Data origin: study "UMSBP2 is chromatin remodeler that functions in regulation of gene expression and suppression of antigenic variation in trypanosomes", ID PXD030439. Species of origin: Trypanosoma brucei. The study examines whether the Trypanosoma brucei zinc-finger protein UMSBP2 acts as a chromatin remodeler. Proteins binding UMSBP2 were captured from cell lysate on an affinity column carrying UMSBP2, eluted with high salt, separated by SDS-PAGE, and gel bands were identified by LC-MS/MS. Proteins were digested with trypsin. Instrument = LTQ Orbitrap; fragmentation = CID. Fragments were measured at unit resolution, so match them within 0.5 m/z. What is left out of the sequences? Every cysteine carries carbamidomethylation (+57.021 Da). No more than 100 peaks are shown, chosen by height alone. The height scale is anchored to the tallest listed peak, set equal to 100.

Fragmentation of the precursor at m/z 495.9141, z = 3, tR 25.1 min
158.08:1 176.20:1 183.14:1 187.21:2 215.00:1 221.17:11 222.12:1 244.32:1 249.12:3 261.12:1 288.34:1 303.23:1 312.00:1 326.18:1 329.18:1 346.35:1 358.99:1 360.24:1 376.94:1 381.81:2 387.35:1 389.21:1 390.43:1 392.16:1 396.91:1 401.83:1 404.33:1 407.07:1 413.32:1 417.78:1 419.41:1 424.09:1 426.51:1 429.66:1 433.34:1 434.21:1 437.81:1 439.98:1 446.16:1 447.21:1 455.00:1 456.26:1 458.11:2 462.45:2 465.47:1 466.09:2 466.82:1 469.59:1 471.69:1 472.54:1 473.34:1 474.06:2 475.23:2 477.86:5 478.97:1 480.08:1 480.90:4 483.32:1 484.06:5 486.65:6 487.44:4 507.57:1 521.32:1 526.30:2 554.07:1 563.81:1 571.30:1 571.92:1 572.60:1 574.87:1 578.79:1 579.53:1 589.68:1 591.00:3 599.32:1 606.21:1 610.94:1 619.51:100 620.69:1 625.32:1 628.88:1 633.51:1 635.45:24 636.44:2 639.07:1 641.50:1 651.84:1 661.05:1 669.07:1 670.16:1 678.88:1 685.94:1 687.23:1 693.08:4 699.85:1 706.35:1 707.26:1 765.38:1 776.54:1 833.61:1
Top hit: TFGEAFAKDEATAK - 0.90
Calculated monoisotopic mass: 1484.7147 Da
Precursor mass error: +3.9 ppm
Share of listed intensity explained: 54%
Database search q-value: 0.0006
Precursor neutral mass: 1484.720 Da
Order taken from the database: E4-A7, K8-D9, E10-K14
Peak labels: 221.17 a2, 249.12 b2, 381.81 y7(2+), 484.06 b9(2+), 591.00 y11(2+), 619.51 y12(2+), 693.08 y13(2+)